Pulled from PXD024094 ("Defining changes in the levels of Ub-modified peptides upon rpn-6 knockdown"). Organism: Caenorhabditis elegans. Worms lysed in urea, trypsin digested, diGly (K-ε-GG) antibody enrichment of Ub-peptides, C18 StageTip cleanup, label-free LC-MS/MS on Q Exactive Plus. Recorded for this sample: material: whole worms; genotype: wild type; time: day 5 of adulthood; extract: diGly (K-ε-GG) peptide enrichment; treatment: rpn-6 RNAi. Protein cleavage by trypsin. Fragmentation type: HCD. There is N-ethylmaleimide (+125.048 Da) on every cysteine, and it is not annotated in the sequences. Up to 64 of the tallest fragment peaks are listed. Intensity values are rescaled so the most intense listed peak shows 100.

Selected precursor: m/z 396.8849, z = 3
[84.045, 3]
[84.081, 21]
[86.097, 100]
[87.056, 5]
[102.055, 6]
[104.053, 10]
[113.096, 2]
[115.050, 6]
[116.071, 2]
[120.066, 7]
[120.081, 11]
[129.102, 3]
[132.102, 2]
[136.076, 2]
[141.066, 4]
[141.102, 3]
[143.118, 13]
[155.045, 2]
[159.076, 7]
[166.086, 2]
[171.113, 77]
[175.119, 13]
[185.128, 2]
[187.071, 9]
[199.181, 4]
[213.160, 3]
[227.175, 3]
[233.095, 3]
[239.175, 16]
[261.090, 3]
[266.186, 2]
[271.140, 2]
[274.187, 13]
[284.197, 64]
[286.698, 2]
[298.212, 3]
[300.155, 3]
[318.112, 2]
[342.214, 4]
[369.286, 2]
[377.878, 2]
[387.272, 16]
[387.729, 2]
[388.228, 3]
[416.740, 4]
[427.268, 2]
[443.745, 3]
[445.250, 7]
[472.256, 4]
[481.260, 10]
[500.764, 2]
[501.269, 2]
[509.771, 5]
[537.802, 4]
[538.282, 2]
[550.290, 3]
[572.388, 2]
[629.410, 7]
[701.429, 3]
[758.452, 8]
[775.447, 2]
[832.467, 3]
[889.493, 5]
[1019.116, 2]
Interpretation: LGEMEK[+114.0429]LVR
Match probability: 0.99
Mods: a diglycine remnant of ubiquitin on K6 | Formula: C50H89N15O16S | Matched intensity: 60% | Bonds covered: 8 of 8 | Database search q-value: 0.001 | Measured neutral mass: 1187.633 Da | Specificity: one end was not made by the enzyme | Order not fixed by the main ion series: none
Peak annotations:
m/z 86.10: L/I immonium
m/z 171.11: b2
m/z 387.27: y3
m/z 175.12: y1
m/z 274.19: y2
m/z 143.12: a2
m/z 104.05: M immonium
m/z 187.07: internal-GE
m/z 758.45: y5
m/z 445.25: y6^2
m/z 159.08: internal-GE-CO
m/z 629.41: y4
m/z 102.06: E immonium
m/z 509.77: y7^2
m/z 889.49: y6
m/z 300.16: b3
m/z 261.09: internal-EM
m/z 213.16: internal-LV
m/z 233.10: internal-EM-CO
m/z 84.05: E-H2O immonium
m/z 501.27: y7-H2O^2 isotope
m/z 318.11: internal-GEM
m/z 500.76: y7-H2O^2
m/z 538.28: y8^2